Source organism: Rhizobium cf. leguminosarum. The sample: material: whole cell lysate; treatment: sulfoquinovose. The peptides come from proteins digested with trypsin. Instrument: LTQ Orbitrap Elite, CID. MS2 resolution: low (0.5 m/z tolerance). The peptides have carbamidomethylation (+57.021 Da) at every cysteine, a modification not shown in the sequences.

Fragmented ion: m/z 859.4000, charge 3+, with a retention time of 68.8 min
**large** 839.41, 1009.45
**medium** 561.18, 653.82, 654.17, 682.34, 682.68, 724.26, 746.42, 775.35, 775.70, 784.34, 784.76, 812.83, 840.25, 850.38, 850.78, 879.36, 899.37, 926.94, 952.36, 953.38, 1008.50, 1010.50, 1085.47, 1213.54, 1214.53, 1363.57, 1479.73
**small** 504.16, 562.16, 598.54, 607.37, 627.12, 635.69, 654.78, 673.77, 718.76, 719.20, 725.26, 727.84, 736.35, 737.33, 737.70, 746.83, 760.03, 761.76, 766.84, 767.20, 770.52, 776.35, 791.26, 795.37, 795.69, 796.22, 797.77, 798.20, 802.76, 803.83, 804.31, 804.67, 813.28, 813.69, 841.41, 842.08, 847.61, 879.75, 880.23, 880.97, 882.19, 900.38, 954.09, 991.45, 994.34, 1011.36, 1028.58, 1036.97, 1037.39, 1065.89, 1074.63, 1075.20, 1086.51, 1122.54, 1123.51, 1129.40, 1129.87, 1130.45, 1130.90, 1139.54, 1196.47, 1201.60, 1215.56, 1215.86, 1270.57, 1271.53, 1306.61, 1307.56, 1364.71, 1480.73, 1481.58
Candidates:
1. NAGEHNLYWQGPSLGLDYGGQGSR | very strong
Elemental formula: C112H162N34O37 | Calculated mass: 2575.1840 Da | Mass error: -2.3 ppm | Matched intensity: 52% | Backbone bonds with an ion: 13 of 23 | Precursor neutral mass: 2575.178 Da | Order not fixed by the main ion series: N1-L7, P12-S13, L16-D17, G20-Q21, G22-S23
Matched peaks:
504.16 y_5
561.18 y_6
562.16 y_6 iso1
607.37 b_10^2+
653.82 y_13^2+
682.34 y_14^2+
718.76 b_13-H2O^2+
724.26 y_7
725.26 y_7 iso1
727.84 b_13^2+
736.35 b_7
746.42 y_15^2+
775.35 b_14-H2O^2+
784.34 b_14^2+
803.83 b_15-H2O^2+
812.83 b_15^2+
839.41 y_8 or y_16^2+
899.37 b_8
900.38 b_8 iso1
926.94 b_17^2+
952.36 y_9
991.45 y_10-H2O
1008.50 b_18^2+
1009.45 y_10
1010.50 y_10 iso1
1036.97 b_19^2+
1085.47 b_9
1086.51 b_9 iso1
1122.54 y_11
1123.51 y_11 iso1
1129.40 b_21^2+
1201.60 b_23^2+
1213.54 b_10
1214.53 b_10 iso1
1270.57 b_11
1271.53 b_11 iso1
1306.61 y_13
1307.56 y_13 iso1
1363.57 y_14
1364.71 y_14 iso1